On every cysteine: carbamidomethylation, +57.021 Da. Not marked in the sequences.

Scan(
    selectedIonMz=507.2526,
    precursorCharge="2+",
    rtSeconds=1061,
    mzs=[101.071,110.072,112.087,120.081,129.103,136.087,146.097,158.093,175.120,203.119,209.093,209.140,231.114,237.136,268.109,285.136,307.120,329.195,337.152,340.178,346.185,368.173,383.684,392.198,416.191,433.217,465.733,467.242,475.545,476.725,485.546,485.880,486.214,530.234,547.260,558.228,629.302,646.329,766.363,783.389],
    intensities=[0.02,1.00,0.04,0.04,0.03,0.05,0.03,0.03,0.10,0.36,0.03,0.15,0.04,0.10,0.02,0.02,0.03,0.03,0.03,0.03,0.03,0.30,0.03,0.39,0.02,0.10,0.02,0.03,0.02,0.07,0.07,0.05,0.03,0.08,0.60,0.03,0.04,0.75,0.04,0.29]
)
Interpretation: T(-18.01)FHVNSGNR
Conf.: fairly confident, 90%
Also possible: none
Mods: dehydration on T1 | Share of listed intensity explained: 89% | Cleavages seen: 7 of 8
Matched peaks:
immonium H: 110.072
immonium R-NH3: 112.087
immonium F: 120.081
y1-NH3+: 158.093
y1+: 175.120
a2+: 203.119
int. HV-CO: 209.140
b2+: 231.114
int. HV: 237.136
int. FH: 285.136
a3+: 340.178
y3+: 346.185
b3+: 368.173
y7-NH3++: 383.684
y7++: 392.198
y4-NH3+: 416.191
y4+: 433.217
y8++: 465.733
b4+: 467.242
y5-NH3+: 530.234
y5+: 547.260
y6-NH3+: 629.302
y6+: 646.329
y7-NH3+: 766.363
y7+: 783.389

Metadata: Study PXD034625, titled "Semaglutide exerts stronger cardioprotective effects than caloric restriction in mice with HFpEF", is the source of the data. Organism: Mus musculus. The sample: material: blood plasma. Protease for the digest: trypsin. Dissociation method: HCD.